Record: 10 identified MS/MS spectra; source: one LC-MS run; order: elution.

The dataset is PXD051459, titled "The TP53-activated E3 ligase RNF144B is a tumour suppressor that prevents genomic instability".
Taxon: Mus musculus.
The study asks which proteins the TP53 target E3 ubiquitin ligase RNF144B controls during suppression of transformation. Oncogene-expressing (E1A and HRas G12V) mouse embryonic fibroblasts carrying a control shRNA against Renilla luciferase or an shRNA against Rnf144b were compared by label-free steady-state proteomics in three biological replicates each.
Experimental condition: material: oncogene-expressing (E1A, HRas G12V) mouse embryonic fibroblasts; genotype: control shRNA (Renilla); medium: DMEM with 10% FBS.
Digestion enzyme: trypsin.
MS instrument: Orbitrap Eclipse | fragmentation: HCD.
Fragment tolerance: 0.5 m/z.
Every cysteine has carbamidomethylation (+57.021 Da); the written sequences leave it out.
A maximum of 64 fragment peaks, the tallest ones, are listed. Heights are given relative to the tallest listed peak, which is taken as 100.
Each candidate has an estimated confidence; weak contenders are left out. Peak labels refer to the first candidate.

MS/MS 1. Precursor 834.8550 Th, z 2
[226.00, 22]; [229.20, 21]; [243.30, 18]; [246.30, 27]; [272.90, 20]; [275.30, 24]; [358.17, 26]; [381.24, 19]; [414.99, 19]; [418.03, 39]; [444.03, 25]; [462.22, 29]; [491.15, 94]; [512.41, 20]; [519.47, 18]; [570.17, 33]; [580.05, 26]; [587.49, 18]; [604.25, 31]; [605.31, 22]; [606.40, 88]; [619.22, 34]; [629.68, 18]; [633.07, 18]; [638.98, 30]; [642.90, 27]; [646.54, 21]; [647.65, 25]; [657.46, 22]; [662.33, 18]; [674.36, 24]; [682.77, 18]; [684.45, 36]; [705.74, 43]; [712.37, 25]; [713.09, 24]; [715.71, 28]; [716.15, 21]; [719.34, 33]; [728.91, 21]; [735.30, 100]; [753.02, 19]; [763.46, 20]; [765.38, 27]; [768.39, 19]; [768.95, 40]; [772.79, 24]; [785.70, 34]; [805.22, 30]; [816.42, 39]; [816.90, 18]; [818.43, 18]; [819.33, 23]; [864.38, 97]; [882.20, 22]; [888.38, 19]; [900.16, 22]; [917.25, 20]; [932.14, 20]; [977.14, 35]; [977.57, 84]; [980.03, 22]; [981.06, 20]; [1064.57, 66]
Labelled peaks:
- 226.00: b2-H2O+
- 229.20: y2-NH3+
- 246.30: y2+
- 491.15: y5+
- 606.40: y6+
- 735.30: y7+
- 805.22: b7+
- 864.38: y8+
- 917.25: b8-NH3+
- 977.57: y9+
- 1064.57: y10+
Peptide matches: {"ENCNSSIEEN(+0.98)SGTVK": "confident"}
PTMs: deamidation on N10 | Elemental formula: C64H105N19O31S | Backbone bonds with an ion: 7 of 14 | Species: Mus musculus

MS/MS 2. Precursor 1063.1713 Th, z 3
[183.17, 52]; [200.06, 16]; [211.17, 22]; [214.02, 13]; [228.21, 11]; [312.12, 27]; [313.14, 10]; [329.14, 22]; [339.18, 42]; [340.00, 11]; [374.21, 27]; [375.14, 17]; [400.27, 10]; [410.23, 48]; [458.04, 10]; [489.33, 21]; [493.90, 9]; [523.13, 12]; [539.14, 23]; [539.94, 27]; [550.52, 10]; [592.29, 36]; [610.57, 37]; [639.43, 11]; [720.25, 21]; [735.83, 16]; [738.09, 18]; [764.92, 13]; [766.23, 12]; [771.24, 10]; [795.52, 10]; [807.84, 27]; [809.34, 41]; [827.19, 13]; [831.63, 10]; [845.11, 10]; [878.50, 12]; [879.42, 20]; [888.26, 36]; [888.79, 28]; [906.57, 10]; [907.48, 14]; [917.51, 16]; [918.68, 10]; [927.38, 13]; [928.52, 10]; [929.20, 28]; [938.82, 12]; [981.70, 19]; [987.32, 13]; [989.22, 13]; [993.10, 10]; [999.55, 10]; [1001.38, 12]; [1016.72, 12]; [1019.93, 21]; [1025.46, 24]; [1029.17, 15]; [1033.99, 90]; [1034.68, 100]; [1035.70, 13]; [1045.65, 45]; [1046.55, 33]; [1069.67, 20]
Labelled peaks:
- 183.17: a2+
- 211.17: b2+
- 339.18: b3+
- 374.21: y3+
- 410.23: b4+
- 489.33: y4+
- 539.14: b5+ or y16+++
- 592.29: b6-H2O+
- 735.83: y14++
- 807.84: y16++
- 809.34: b8+
- 879.42: b9-NH3+
- 888.26: y9+
- 929.20: y18++
- 1033.99: y20++
- 1069.67: y21++
Peptide matches: {"PIQAEAQASPGAPINQSGHQDTTGPGSTDAQR": "confident"}
PTMs: none | Elemental formula: C130H207N43O51 | Backbone bonds with an ion: 12 of 31 | Species: Mus musculus

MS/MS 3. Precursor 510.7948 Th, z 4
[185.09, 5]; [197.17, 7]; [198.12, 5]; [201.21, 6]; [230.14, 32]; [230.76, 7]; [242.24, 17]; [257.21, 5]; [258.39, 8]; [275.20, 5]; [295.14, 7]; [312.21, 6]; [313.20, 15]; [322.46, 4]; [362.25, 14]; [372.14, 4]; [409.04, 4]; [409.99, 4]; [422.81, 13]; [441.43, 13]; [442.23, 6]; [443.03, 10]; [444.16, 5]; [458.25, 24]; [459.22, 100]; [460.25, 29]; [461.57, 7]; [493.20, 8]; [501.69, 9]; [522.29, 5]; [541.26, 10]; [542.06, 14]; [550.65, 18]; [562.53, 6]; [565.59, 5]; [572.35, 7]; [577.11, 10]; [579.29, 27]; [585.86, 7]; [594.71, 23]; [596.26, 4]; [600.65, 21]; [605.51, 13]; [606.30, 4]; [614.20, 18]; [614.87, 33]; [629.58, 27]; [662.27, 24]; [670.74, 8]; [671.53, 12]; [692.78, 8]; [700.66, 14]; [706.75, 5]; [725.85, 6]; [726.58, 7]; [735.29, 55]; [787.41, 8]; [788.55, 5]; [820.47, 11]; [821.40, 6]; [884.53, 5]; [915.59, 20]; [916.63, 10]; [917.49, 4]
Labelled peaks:
- 230.14: y4++
- 242.24: b2+
- 257.21: y2-H2O+
- 275.20: y2+
- 362.25: y3+
- 443.03: y9++
- 459.22: y4+
- 460.25: y4+ iso1
- 572.35: y5+
- 579.29: b11++
- 600.65: y18+++
- 629.58: y6+
- 700.66: y7+
- 735.29: b15++
- 787.41: y8+
- 788.55: y8+ iso1
- 884.53: y9+
Peptide matches: {"LKPPTLIHGQAPSAGLPSQK": "confident"}
PTMs: none | Elemental formula: C92H154N26O26 | Backbone bonds with an ion: 9 of 19 | Species: Mus musculus

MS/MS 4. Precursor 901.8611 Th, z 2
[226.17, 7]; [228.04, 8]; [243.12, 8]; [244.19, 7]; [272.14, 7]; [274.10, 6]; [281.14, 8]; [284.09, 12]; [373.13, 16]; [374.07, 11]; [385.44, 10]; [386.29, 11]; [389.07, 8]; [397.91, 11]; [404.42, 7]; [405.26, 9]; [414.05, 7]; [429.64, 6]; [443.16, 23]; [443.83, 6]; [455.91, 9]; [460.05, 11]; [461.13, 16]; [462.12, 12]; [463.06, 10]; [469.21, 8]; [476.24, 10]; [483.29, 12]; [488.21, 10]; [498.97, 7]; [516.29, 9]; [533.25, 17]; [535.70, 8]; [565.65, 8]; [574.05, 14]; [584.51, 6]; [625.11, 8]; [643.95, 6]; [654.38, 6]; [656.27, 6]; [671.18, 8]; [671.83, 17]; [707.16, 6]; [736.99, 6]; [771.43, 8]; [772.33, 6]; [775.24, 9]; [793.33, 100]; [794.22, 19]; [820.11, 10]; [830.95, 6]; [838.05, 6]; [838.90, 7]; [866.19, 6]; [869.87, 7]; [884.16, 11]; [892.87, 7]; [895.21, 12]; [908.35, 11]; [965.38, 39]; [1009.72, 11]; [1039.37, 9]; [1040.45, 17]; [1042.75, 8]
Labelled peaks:
- 228.04: b3-H2O+
- 389.07: y4+
- 443.16: b6-H2O+
- 461.13: b6+
- 476.24: y5+
- 483.29: y10++
- 516.29: y6-NH3+
- 533.25: y6+
- 671.83: y13++
- 707.16: b8+
- 793.33: y8+
- 794.22: y8+ iso1
- 892.87: prec-H2O++
- 895.21: b10+
- 908.35: y9+
- 965.38: y10+
Peptide matches: {"MGGGGTMN(+0.98)MGDPYGSGGQK": "probable"}
PTMs: deamidation on N8 | Elemental formula: C71H111N21O28S3 | Backbone bonds with an ion: 8 of 18 | Species: Mus musculus

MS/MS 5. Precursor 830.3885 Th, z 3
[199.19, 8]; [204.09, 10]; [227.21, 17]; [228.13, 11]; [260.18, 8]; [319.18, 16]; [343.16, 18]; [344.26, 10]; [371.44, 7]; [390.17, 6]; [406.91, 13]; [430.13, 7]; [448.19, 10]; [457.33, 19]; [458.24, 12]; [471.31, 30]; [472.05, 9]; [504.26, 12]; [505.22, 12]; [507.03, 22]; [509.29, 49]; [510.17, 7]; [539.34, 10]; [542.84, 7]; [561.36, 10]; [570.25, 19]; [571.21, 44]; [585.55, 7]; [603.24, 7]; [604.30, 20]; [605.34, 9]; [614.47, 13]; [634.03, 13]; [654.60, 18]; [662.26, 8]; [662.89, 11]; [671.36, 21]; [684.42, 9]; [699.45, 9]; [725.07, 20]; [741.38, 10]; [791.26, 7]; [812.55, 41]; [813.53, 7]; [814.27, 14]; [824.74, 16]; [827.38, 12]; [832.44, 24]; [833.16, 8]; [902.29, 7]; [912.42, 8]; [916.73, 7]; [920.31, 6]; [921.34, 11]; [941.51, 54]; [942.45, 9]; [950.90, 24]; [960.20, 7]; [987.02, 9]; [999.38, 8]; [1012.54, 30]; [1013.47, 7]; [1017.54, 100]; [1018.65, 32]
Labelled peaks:
- 204.09: y2+
- 319.18: y3+
- 343.16: b3+
- 371.44: b7++
- 406.91: b8++
- 448.19: y4+
- 471.31: b9++
- 507.03: b10++
- 509.29: y9++
- 539.34: b5+
- 561.36: y5+
- 571.21: b11++
- 603.24: y11++
- 614.47: b12++
- 634.03: b13-H2O++
- 662.26: y6+ or b14-H2O++
- 671.36: b14++
- 741.38: b7+
- 812.55: b8+
- 813.53: b8+ iso1
- 824.74: prec-H2O+++
- 920.31: y8+
- 941.51: b9+
- 942.45: b9+ iso1
- 1012.54: b10+
- 1013.47: b10+ iso1
- 1017.54: y9+
- 1018.65: y9+ iso1
Peptide matches: {"RSVPVDSAEAQSGGMPEETLEN(+0.98)GK": "confident"}
PTMs: deamidation on N22 | Elemental formula: C101H165N29O42S | Backbone bonds with an ion: 16 of 23 | Species: Mus musculus

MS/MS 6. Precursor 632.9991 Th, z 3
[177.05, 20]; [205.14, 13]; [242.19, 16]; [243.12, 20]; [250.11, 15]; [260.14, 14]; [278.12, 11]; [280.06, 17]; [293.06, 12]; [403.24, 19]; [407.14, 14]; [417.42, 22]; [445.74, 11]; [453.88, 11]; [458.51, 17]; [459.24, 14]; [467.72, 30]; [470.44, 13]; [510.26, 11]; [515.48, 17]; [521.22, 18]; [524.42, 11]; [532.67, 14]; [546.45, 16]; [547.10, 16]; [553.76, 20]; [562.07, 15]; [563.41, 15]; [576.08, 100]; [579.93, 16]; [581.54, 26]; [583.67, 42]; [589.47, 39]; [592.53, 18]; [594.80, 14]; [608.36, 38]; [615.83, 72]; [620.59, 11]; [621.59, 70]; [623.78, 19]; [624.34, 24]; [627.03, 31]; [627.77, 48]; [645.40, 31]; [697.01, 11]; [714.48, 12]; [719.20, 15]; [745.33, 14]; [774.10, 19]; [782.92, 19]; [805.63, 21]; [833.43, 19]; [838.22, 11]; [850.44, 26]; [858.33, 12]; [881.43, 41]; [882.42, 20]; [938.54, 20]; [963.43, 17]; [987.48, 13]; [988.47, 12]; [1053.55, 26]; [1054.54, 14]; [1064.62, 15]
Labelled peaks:
- 177.05: a2+
- 205.14: b2+
- 242.19: y2-H2O+
- 243.12: y2-NH3+
- 260.14: y2+
- 417.42: b7++
- 467.72: b8++
- 470.44: b4+
- 515.48: b9-H2O++
- 532.67: y9++
- 581.54: b10++
- 589.47: b15+++
- 608.36: y5+
- 627.03: prec-H2O+++
- 645.40: b11++
- 714.48: y12++
- 782.92: y13++
- 833.43: b7+
- 850.44: y7+
- 963.43: y8+
- 1064.62: y9+
Peptide matches: {"GFQHLLHTLNQPNHQL": "confident"}
PTMs: none | Elemental formula: C85H129N27O23 | Backbone bonds with an ion: 10 of 15 | Species: Bos taurus | Peptide ends: one end was not made by the enzyme

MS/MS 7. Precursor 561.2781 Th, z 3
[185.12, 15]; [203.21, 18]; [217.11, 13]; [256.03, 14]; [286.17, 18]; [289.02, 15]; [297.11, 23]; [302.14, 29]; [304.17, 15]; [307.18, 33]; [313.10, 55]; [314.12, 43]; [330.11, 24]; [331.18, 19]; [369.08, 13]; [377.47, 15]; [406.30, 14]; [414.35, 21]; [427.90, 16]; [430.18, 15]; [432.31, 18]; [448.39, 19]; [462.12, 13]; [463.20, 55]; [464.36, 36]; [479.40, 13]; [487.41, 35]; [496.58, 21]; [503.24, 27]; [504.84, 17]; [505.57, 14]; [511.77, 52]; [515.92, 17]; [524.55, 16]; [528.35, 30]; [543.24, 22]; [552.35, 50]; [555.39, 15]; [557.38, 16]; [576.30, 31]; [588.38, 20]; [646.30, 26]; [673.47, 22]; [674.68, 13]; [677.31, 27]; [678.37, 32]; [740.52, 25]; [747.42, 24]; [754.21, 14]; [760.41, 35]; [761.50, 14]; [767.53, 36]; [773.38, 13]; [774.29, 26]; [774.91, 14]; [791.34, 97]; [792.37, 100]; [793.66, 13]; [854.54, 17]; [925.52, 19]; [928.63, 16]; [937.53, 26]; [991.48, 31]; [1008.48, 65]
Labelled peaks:
- 185.12: b2-H2O+
- 203.21: b2+
- 313.10: b6++
- 432.31: y4+
- 462.12: b9++
- 503.24: y5+
- 505.57: b10++
- 528.35: b5+
- 555.39: prec-H2O+++
- 646.30: y13++
- 673.47: y7+
- 740.52: y15++
- 754.21: b7+
- 760.41: y8+
- 761.50: y8+ iso1
- 928.63: y10+
Peptide matches: {"SN(+0.98)MGHPEPASGLAALTK": "probable"}
PTMs: deamidation on N2 | Elemental formula: C71H116N20O25S | Backbone bonds with an ion: 9 of 16 | Species: Mus musculus

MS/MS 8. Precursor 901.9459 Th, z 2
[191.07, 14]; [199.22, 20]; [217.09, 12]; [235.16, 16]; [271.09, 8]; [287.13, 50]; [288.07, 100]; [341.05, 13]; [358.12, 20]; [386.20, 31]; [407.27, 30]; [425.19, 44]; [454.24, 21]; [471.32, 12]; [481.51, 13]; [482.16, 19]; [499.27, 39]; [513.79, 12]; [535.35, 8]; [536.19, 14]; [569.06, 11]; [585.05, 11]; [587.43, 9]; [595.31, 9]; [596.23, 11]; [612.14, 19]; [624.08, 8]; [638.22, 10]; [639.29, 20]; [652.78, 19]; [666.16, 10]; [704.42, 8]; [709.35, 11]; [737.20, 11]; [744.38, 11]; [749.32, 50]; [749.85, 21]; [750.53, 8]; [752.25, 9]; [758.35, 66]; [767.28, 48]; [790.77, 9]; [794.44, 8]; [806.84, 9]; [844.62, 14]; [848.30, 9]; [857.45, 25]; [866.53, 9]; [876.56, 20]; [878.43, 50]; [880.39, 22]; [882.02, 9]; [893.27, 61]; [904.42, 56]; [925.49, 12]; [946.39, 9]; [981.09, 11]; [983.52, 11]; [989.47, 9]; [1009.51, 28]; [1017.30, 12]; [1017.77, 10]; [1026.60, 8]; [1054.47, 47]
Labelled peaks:
- 191.07: y2+
- 271.09: y3-NH3+
- 287.13: b3+
- 288.07: y3+
- 358.12: a4+
- 386.20: b4+
- 425.19: y4+
- 471.32: a5+
- 482.16: b5-NH3+
- 499.27: b5+
- 595.31: b6-NH3+
- 596.23: y10++
- 652.78: y11++
- 709.35: y12++
- 749.32: b7+
- 758.35: b13++
- 794.44: y7+
- 844.62: y15++
- 878.43: b8+
- 893.27: prec-H2O++
- 925.49: y8+
- 1009.51: b9+
- 1054.47: y9+
Peptide matches: {"DGNVLLHEMQIQHPTA": "confident"}
PTMs: none | Elemental formula: C77H123N23O25S | Backbone bonds with an ion: 11 of 15 | Peptide ends: one end was not made by the enzyme

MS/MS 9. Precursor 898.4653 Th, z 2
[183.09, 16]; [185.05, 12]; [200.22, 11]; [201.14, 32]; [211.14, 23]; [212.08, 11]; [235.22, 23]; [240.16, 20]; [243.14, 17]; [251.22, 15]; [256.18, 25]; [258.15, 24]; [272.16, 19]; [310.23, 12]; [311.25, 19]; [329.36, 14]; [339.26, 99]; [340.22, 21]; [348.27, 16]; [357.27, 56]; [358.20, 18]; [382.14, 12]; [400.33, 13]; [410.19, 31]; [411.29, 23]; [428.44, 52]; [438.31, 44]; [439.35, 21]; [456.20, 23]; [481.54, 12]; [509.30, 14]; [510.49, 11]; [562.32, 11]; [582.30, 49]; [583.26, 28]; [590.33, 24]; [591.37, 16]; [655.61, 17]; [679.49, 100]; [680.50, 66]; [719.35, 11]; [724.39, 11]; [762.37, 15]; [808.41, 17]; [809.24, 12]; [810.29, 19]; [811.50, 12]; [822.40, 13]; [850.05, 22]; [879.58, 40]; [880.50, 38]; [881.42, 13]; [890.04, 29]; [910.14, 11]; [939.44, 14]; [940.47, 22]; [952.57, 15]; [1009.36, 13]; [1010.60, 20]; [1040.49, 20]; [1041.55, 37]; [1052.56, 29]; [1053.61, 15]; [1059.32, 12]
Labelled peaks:
- 201.14: y2-H2O+
- 256.18: b3+
- 339.26: b4-H2O+
- 357.27: b4+
- 358.20: b4+ iso1
- 438.31: b5-H2O+
- 456.20: b5+
- 509.30: b6-H2O+
- 582.30: y5+
- 679.49: y6+
- 808.41: y7+
- 939.44: y8+
- 1040.49: y9+
Peptide matches: {"VGVTVAQTTMEPHLLEA": "confident"}
PTMs: none | Elemental formula: C78H130N20O26S | Backbone bonds with an ion: 8 of 16 | Species: Mus musculus | Peptide ends: one end was not made by the enzyme

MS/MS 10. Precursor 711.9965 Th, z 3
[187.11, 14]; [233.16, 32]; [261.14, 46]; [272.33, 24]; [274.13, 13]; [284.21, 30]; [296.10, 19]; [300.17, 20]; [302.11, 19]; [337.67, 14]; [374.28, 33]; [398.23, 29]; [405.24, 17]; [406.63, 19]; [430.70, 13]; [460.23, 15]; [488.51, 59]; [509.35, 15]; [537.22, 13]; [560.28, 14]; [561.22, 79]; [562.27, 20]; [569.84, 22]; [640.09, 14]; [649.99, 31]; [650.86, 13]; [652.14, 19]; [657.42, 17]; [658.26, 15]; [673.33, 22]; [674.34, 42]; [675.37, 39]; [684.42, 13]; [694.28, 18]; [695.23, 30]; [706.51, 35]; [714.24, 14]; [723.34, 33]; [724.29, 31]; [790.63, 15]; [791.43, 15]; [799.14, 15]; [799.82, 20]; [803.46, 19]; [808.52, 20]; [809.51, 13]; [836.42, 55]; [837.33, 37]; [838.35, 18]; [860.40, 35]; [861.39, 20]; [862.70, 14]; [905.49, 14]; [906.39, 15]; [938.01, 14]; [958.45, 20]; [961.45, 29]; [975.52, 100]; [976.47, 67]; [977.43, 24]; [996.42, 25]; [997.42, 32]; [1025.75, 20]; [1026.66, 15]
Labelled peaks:
- 233.16: a2+
- 261.14: b2+
- 284.21: y2+
- 337.67: y5++
- 398.23: y3+
- 430.70: y7++
- 488.51: y8++
- 537.22: b4+
- 561.22: y4+
- 562.27: y4+ iso1
- 569.84: y9++
- 649.99: y10++
- 674.34: y5+
- 706.51: y11++
- 723.34: b5+
- 799.82: y12++
- 803.46: y6+
- 836.42: b6+
- 837.33: b6+ iso1
- 860.40: y7+
- 861.39: y7+ iso1
- 958.45: y8-NH3+
- 975.52: y8+
- 976.47: y8+ iso1
- 996.42: b7+
Peptide matches: {"YPYLWLCYN(+0.98)GEIYNHK": "confident"}
PTMs: deamidation on N9 | Elemental formula: C102H136N22O27S | Backbone bonds with an ion: 12 of 15 | Species: Mus musculus